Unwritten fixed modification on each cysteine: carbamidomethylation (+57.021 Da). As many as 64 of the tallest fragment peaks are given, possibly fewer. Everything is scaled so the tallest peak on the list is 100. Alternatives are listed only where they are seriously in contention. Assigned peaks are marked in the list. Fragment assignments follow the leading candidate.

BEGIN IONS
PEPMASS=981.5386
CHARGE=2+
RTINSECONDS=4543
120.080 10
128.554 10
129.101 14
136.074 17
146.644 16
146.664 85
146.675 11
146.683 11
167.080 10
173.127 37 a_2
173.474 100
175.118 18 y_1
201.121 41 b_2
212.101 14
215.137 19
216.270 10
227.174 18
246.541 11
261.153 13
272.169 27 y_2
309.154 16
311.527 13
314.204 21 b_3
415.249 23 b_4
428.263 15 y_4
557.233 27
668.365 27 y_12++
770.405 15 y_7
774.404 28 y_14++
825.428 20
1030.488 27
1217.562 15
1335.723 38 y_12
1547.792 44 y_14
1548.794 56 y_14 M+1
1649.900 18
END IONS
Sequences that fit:
1) TVITPDPNLQIDQVGVPR (probable, 90%)
Modifications: none; Chemical formula: C86H144N24O28; Matched intensity: 43%; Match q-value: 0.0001; Neutral mass: 1961.063 Da; Order not fixed by the main ion series: T1-V2, P5-D6, P7-I11, D12-V14, G15-V16

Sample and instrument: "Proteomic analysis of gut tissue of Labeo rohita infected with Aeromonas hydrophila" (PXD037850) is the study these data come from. The sample was prepared from Labeo rohita. Conditions of this sample: material: intestine tissue; treatment: vehicle (PBS injection); time: 48 hours post infection. Cleaved with trypsin. Fragmentation by HCD; spectra measured on Orbitrap Fusion.